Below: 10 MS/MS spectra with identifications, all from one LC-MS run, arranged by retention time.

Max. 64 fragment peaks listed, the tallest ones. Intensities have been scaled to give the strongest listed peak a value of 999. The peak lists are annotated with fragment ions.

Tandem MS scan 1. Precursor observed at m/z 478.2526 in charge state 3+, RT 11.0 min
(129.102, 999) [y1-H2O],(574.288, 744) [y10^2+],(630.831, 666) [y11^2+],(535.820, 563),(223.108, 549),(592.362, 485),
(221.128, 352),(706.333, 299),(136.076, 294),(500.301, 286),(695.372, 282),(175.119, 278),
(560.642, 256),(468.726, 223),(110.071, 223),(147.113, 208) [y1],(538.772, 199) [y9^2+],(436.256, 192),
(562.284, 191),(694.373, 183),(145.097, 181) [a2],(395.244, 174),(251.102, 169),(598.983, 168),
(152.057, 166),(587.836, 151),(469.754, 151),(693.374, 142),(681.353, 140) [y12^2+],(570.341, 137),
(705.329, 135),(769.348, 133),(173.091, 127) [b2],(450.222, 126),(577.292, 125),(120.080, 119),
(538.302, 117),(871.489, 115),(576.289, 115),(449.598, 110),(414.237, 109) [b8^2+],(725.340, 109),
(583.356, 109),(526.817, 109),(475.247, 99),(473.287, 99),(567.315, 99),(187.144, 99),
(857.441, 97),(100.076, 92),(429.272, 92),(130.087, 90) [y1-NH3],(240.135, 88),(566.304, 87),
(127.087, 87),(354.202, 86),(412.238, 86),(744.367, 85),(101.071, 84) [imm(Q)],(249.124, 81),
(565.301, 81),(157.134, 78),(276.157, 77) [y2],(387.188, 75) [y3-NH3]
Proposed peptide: ATLALRNSSDQEK
Match probability: 99%
Precursor error: +2.9 ppm
Source protein: Enterotoxin (Amuc_0216, B2UMB0)
Precursor neutral mass: 1431.736 Da

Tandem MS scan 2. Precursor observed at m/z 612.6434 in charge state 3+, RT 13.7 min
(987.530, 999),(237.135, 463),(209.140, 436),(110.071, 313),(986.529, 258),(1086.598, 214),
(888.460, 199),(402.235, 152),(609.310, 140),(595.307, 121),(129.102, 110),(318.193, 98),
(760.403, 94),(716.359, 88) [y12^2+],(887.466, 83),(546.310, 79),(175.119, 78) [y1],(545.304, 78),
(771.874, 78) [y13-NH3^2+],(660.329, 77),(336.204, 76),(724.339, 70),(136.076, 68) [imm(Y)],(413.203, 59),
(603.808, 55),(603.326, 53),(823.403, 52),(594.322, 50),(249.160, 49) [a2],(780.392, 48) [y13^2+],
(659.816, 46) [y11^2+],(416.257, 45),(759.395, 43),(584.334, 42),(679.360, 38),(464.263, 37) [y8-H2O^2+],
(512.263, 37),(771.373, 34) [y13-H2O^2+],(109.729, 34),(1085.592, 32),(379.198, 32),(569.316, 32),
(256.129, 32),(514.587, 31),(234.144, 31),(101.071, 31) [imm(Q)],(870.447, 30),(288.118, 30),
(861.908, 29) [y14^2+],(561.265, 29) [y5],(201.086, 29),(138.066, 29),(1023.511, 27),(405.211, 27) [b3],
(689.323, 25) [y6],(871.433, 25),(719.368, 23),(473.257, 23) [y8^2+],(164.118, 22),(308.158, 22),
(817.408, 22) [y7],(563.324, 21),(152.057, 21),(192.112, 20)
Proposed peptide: LYQIEEDKKQAEADR
Match probability: 90%
Precursor error: +1.2 ppm
Source protein: Peptide chain release factor 2 (prfB, B2UMD9)
Precursor neutral mass: 1834.908 Da
Probable co-eluting peptide: HVVQVDEGIAR, 2+, precursor 611.83. Ions: b2 237.14, b3 336.20, y5 545.30, y6 660.33, y7 759.40, y9 986.53, y10 1085.59

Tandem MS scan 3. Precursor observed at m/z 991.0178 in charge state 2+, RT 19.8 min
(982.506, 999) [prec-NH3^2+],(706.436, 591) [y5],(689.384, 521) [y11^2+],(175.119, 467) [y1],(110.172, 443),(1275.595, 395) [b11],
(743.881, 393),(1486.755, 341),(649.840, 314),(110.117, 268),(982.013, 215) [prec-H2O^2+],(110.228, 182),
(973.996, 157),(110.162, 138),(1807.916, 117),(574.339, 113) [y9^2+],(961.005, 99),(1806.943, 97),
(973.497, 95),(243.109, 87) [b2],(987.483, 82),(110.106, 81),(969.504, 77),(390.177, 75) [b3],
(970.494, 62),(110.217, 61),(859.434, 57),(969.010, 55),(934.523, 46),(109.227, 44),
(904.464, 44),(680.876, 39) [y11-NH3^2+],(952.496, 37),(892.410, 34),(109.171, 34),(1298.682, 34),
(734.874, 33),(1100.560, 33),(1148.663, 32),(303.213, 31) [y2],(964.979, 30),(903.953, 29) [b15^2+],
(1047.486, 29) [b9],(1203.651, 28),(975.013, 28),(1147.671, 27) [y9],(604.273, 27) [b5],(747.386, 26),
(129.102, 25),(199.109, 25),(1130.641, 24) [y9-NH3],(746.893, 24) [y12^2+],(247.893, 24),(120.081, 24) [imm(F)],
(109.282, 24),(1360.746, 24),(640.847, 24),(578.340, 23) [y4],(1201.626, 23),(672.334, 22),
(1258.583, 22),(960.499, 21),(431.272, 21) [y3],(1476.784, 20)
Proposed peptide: NQFVDTEGRIDKFQKR
Match probability: 99%
Precursor error: +1.7 ppm
Source protein: 50S ribosomal protein L31 (Amuc_1430, B2UKX9)
Precursor neutral mass: 1980.021 Da

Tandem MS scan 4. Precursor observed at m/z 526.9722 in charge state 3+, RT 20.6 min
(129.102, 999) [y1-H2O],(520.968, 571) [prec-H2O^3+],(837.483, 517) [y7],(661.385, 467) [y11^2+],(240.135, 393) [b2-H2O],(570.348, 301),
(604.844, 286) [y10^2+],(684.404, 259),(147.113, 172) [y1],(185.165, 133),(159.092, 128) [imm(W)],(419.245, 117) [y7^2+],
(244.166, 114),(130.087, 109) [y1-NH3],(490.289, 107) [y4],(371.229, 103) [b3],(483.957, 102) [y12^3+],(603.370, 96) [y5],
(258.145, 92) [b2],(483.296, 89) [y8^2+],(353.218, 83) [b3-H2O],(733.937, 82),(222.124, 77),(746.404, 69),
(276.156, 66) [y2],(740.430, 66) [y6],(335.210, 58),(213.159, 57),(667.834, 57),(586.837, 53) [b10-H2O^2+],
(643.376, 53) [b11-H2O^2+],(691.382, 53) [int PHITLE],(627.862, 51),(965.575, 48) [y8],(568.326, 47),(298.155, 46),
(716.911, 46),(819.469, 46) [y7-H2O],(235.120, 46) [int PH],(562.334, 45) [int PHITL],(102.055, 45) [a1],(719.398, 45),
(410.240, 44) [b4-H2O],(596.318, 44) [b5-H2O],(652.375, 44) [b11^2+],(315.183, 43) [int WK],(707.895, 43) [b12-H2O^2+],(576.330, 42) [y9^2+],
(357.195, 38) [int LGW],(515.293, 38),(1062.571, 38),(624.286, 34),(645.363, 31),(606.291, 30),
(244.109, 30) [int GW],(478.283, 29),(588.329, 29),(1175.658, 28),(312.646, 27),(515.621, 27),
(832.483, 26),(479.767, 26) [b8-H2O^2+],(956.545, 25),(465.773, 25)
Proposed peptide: EKLGWKPHITLEK
Match probability: 99%
Precursor error: +1.1 ppm
Source protein: UDP-glucuronate decarboxylase (Amuc_1726, B2UMI8)
Precursor neutral mass: 1577.895 Da

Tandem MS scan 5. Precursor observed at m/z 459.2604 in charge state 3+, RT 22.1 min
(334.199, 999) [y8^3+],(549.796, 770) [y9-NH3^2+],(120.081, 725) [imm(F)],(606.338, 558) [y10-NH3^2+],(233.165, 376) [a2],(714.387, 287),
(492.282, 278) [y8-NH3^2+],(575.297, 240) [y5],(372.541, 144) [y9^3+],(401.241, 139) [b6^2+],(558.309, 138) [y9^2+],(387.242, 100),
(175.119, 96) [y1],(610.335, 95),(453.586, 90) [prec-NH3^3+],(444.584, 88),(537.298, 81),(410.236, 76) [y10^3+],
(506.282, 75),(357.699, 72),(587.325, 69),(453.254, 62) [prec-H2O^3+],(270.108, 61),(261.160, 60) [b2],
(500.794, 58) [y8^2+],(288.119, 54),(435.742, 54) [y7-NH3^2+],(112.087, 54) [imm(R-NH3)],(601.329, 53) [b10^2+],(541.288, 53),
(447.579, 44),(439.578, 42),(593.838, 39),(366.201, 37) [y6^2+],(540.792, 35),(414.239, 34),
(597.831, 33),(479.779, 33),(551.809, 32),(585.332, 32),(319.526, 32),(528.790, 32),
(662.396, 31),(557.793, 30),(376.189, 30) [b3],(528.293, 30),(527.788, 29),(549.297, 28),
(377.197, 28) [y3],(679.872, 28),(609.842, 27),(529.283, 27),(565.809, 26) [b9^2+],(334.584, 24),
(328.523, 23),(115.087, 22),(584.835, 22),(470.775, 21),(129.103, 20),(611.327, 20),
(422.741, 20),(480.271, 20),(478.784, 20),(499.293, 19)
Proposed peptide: FLDLRRPTMAR
Match probability: 99%
Precursor error: +2.9 ppm
Source protein: Aspartate--tRNA(Asp/Asn) ligase (aspS, B2UKU7)
Precursor neutral mass: 1374.759 Da

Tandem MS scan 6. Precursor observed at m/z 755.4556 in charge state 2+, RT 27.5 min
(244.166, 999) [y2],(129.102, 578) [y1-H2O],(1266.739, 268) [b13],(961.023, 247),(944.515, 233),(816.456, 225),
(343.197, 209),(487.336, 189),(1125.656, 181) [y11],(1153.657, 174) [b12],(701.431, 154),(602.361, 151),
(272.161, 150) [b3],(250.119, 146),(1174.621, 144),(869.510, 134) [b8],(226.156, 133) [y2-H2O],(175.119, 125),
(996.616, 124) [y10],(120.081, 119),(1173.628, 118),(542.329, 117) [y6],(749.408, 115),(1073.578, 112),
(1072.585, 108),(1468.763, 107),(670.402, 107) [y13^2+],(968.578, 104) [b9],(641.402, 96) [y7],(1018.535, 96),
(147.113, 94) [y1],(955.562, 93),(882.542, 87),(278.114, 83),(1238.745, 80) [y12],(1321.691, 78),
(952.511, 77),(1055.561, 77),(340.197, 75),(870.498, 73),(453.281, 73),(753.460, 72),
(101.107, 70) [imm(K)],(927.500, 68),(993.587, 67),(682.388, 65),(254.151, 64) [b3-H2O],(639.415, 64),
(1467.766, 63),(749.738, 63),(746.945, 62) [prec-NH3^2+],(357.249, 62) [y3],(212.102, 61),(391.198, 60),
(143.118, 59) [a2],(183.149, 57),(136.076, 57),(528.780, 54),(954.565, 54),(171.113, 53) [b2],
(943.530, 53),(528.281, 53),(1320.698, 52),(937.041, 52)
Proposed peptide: GLTIENKIVGGAIPK
Match probability: 99%
Precursor error: +2.7 ppm
Source protein: Elongation factor G (fusA, B2UMU2)
Precursor neutral mass: 1508.897 Da

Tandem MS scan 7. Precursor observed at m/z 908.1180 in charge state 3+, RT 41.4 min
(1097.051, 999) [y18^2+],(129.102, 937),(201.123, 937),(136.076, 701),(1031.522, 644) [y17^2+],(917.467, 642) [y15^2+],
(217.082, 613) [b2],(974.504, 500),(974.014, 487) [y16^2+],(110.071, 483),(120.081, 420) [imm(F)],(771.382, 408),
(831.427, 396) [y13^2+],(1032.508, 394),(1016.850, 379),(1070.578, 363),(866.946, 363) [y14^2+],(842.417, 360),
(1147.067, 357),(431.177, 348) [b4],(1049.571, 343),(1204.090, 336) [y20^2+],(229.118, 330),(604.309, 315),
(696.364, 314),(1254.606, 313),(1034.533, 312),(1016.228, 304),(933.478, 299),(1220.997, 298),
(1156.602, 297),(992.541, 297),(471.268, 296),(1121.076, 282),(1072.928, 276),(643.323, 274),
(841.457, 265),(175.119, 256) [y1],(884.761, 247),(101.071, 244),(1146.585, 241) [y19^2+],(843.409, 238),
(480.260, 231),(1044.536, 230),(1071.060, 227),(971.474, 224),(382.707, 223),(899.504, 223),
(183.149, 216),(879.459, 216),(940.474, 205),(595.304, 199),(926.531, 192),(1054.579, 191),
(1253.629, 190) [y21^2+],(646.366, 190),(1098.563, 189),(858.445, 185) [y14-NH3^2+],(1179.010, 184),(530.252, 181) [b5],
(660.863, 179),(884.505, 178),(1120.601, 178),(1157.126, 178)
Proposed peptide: SEVDVMDLTAPFEENWELARKSR
Match probability: 90%
Precursor error: +9.3 ppm
Source protein: HlyC/CorC family transporter (Amuc_0555, B2UP23)
Precursor neutral mass: 2721.332 Da

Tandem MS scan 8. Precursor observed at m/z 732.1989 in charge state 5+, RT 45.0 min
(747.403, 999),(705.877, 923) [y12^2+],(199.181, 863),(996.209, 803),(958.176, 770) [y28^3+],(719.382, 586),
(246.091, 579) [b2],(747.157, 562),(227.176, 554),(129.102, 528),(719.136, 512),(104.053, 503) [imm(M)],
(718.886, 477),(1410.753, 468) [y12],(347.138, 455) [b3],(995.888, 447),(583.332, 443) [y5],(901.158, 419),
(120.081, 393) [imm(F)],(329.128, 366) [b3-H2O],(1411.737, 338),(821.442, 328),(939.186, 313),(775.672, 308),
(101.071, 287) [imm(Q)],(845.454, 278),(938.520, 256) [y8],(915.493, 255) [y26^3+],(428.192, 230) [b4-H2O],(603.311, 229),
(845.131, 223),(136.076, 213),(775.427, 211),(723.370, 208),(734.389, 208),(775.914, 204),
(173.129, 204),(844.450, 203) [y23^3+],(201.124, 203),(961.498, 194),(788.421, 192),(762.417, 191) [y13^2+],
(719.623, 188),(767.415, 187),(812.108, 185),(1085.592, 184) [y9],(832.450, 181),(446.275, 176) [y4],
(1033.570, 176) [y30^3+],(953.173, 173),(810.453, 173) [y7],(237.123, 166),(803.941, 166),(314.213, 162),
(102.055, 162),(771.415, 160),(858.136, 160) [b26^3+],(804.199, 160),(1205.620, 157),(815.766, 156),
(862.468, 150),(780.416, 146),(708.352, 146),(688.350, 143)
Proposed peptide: MNTVLIIGAGGVGHVVANKCAQLPDIFQNIHLASR
Match probability: 90%
Precursor error: +3.8 ppm
Source protein: Saccharopine dehydrogenase (Amuc_0148, B2ULU8)
Precursor neutral mass: 3655.958 Da

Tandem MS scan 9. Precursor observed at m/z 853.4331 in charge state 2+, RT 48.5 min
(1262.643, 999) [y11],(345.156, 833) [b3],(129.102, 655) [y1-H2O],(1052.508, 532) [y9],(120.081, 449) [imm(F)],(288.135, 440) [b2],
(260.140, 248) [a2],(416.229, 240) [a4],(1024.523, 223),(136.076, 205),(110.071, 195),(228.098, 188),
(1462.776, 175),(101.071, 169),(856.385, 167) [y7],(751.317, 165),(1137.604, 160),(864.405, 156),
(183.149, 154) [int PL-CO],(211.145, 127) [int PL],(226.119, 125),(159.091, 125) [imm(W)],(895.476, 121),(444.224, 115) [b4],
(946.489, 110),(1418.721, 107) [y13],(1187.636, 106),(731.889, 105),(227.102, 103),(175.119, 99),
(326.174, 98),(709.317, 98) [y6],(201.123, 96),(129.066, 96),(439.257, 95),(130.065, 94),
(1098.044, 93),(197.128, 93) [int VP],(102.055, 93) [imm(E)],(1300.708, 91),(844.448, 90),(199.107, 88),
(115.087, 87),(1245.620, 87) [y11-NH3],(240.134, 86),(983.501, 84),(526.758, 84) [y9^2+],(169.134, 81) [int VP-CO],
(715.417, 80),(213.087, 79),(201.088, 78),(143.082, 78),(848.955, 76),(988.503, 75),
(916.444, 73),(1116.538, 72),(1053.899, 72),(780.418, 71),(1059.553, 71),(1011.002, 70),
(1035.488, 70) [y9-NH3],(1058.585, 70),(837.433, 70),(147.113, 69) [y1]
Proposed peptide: TWGVPLPVFFDENGK
Match probability: 99%
Precursor error: +0.3 ppm
Source protein: Isoleucine--tRNA ligase (ileS, B2UM84)
Precursor neutral mass: 1704.852 Da

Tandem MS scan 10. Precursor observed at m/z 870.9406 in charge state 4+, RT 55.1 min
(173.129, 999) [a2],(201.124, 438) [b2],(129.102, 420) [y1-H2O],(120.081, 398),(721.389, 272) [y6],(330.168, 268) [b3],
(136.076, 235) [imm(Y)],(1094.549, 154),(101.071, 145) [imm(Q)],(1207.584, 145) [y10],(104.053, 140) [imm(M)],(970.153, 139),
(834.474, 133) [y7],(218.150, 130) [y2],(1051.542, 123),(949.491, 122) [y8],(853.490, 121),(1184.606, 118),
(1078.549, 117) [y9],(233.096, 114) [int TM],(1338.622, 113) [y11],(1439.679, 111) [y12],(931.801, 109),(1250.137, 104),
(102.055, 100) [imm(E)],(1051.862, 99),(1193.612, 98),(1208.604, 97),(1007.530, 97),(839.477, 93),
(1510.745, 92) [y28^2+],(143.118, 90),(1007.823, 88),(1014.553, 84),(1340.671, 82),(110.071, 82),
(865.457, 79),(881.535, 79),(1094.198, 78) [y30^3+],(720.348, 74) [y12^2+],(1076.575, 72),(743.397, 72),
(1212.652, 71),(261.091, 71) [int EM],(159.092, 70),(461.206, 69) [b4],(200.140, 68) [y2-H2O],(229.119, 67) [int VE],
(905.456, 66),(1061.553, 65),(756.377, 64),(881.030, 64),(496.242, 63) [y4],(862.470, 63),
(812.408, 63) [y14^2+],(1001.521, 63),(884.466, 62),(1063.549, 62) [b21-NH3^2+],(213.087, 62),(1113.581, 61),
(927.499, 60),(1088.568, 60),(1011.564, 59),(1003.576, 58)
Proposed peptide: TVEMLDGVQARLVGAMGELATMEEDLPKYDAK
Match probability: 90%
Precursor error: +10.0 ppm
Source protein: Corrinoid adenosyltransferase (Amuc_0913, B2UQL0)
Precursor neutral mass: 3479.733 Da

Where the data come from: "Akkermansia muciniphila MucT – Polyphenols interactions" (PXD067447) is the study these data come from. The biological source of the sample is Akkermansia muciniphila ATCC BAA-835. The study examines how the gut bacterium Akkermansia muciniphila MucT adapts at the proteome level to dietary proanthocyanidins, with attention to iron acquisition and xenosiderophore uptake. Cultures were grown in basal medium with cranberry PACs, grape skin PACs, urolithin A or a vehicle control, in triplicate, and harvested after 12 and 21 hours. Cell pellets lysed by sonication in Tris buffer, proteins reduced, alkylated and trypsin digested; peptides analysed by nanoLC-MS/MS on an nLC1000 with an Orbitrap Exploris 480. Experimental condition: strain: MucT (ATCC BAA-835); material: cells; medium: basal medium; treatment: vehicle control; time: 12 h. Protease for the digest: trypsin. Acquisition details: instrument Orbitrap Exploris 480, fragmentation HCD.